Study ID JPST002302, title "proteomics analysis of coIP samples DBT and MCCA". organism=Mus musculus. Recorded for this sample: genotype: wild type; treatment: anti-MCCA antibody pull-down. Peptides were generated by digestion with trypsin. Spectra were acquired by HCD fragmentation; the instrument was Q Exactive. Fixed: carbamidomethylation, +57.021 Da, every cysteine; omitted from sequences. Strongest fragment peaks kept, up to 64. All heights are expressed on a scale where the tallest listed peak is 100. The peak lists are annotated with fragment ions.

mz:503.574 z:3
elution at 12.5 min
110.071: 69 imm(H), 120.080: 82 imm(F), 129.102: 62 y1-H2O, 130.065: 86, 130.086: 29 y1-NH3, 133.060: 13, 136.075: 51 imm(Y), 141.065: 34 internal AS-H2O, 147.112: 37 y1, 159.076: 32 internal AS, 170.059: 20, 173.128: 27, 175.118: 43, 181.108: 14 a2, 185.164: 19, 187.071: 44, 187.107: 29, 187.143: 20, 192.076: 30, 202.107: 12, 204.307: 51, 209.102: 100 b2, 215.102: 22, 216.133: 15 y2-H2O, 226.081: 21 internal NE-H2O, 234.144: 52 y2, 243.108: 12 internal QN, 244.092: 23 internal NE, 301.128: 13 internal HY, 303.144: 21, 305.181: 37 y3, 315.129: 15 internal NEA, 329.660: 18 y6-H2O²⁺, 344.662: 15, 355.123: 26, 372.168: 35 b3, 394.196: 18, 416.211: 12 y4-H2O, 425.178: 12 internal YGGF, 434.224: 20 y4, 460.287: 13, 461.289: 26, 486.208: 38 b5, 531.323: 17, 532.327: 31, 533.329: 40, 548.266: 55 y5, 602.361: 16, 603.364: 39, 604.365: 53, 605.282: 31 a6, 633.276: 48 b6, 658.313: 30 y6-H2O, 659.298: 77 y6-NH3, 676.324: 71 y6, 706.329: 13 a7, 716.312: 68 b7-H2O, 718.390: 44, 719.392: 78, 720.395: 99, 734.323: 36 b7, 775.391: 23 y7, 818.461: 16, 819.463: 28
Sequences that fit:
#1 AHYGGFTVQNEASK (high, 99%)
Mods: none
Chemical formula: C66H97N19O22
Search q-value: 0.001
From protein: Fibrinogen beta chain (Fgb, Q8K0E8)
Protein positions: 344-357
Protein's organism: Mus musculus
Measured neutral mass: 1507.700 Da
Residues the ladder does not order: A1-H2